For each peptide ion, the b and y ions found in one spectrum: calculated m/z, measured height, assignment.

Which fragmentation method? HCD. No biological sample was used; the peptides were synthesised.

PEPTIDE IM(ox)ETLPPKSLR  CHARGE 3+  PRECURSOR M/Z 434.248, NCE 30
{697.436, 999} "y6"
{349.221, 879} "y6^2"
{600.383, 589} "y5"
{594.326, 230} "y10^2"
{375.235, 220} "y3"
{520.809, 160} "y9^2"
{503.330, 140} "y4"
{175.119, 130} "y1"
{300.695, 120} "y5^2"
{911.567, 120} "y8"
{261.127, 110} "b2"
{810.520, 110} "y7"
{491.217, 100} "b4"
{405.763, 60} "y7^2"
{456.287, 50} "y8^2"
{604.301, 50} "b5"
{288.203, 40} "y2"
{390.169, 30} "b3"
{1040.610, 20} "y9"

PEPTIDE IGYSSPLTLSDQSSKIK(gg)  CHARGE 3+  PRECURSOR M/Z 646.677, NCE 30
{676.399, 999} "y5"
{1006.516, 849} "y8"
{261.156, 749} "y1"
{715.896, 609} "y12^2"
{589.367, 500} "y4"
{919.484, 470} "y7"
{374.240, 430} "y2"
{171.113, 330} "b2"
{804.457, 310} "y6"
{1119.600, 240} "y9"
{1220.648, 240} "y10"
{819.425, 220} "b8"
{502.335, 190} "y3"
{718.377, 190} "b7"
{759.412, 190} "y13^2"
{912.971, 170} "y16^2"
{334.176, 120} "b3"
{508.240, 110} "b5"
{605.293, 110} "b6"
{884.460, 110} "y15^2"
{802.928, 90} "y14^2"
{932.509, 80} "b9"
{1430.785, 70} "y12"
{421.208, 60} "b4"
{610.828, 60} "y10^2"
{560.304, 50} "y9^2"
{295.187, 40} "y4^2"
{402.732, 40} "y6^2"
{503.762, 40} "y8^2"
{667.370, 30} "y11^2"
{460.246, 20} "y7^2"

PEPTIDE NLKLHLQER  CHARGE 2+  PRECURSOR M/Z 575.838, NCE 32
{795.447, 999} "y6"
{682.363, 949} "y5"
{462.275, 649} "y7^2"
{923.542, 450} "y7"
{545.304, 280} "y4"
{469.313, 240} "b4"
{228.134, 200} "b2"
{518.817, 190} "y8^2"
{175.119, 140} "y1"
{432.220, 140} "y3"
{341.685, 90} "y5^2"
{356.229, 80} "b3"
{606.372, 70} "b5"
{304.162, 50} "y2"
{398.227, 40} "y6^2"
{719.456, 40} "b6"
{976.557, 30} "b8"
{847.515, 20} "b7"

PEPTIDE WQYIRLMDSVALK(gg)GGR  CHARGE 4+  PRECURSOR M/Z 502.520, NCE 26
{289.162, 999} "y3"
{531.300, 739} "y4"
{644.384, 569} "y5"
{715.421, 410} "y6"
{322.696, 380} "y5^2"
{358.214, 330} "y6^2"
{266.154, 280} "y4^2"
{564.979, 270} "y14^3"
{315.145, 220} "b2"
{597.292, 220} "b9^2"
{682.345, 170} "b11^2"
{607.665, 140} "y15^3"
{646.826, 120} "b10^2"
{553.776, 70} "b8^2"
{573.640, 60} "b13^3"
{232.140, 50} "y2"
{407.748, 50} "y7^2"
{496.263, 50} "b7^2"
{747.394, 50} "b5"
{175.119, 40} "y1"
{478.208, 40} "b3"
{738.887, 40} "b12^2"
{1193.577, 40} "b9"
{574.298, 30} "y10^2"